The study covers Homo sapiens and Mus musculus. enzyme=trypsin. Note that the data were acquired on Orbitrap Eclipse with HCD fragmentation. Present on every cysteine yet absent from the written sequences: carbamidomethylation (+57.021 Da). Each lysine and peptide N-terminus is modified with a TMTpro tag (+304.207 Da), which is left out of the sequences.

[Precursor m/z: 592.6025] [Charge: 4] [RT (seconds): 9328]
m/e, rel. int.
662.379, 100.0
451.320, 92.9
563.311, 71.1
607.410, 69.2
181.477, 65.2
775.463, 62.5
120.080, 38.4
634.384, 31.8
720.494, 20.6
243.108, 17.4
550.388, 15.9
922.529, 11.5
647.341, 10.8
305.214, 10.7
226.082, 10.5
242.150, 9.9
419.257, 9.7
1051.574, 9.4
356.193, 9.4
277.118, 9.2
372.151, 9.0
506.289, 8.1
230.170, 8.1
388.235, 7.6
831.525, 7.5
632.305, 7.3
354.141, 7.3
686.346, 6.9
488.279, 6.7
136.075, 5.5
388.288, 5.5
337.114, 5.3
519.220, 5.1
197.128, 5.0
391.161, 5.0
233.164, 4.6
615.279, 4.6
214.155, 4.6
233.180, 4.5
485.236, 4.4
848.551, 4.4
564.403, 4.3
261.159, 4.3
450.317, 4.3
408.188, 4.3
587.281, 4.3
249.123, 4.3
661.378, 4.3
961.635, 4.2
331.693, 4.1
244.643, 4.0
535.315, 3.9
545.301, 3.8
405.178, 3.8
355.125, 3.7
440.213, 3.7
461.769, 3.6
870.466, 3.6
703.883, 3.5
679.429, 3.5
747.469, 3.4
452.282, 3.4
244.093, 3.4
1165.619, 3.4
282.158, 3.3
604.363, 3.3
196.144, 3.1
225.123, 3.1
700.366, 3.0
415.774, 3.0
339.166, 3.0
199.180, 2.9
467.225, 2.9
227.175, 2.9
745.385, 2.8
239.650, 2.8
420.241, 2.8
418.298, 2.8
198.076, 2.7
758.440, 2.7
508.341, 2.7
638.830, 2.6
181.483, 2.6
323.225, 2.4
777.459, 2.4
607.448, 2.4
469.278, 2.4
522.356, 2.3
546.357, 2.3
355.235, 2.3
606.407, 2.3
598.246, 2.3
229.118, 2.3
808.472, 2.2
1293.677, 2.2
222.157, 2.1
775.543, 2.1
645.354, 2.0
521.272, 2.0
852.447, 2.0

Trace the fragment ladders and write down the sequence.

Taking the precursor at m/z 592.6025 with its charge of 4+, we get a neutral mass of 2366.381 Da.

y ladder as read from the C-terminus, with water plus a proton (19.018) as the base:
y1 451.320: +432.302 = K(+304.21)
y2 550.388: +99.068 = V
y3 607.410: +57.022 = G
y4 720.494: +113.084 = L/I
y5 848.551: +128.057 = Q
y6 961.635: +113.084 = L/I
Intact peptide (MH+) less the final y ion: 1405.75 = a stretch of undetermined residues

b series | from N-terminus | start H+ (1.007):
b1 419.257: +418.250 = N with the terminal +304.21
b2 506.289: +87.032 = S
b3 563.311: +57.022 = G
b4 662.379: +99.068 = V
b5 775.463: +113.084 = L/I
b6 922.529: +147.066 = F
b7 1051.574: +129.045 = E
b8 1165.619: +114.045 = N
b9 1293.677: +128.058 = Q

The complement of y 961.635 lies 113.08 from b 1293.677: L/I

matched_peptide = NSGVLFENQLLQIGVK; calculated_mass = 2366.382 Da. These steps cannot tell L from I.

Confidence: almost certain, 99%
Assignments: 120.080 [imm F], 199.180 [internal-LL-CO], 214.155 [internal-QL-CO], 226.082 [internal-EN-H2O], 227.175 [internal-LL], 233.164 [internal-LF-CO], 242.150 [internal-QL], 243.108 [internal-NQ], 244.093 [internal-EN], 249.123 [internal-FE-CO], 261.159 [internal-LF], 277.118 [internal-FE], 305.214 [intact tag], 354.141 [internal-ENQ-H2O], 355.235 [internal-QLL], 356.193 [internal-NQL], 372.151 [internal-ENQ], 391.161 [internal-FEN], 419.257 [b1], 451.320 [y1], 469.278 [internal-NQLL], 485.236 [internal-ENQL], 488.279 [b2-H2O], 506.289 [b2], 519.220 [internal-FENQ], 535.315 [a3], 545.301 [b3-H2O], 550.388 [y2], 563.311 [b3], 607.410 [y3], 634.384 [a4], 645.354 [b4-NH3], 662.379 [b4], 720.494 [y4], 747.469 [a5], 758.440 [b5-NH3], 775.463 [b5], 831.525 [y5-NH3], 848.551 [y5], 922.529 [b6], 961.635 [y6], 1051.574 [b7], 1165.619 [b8], 1293.677 [b9]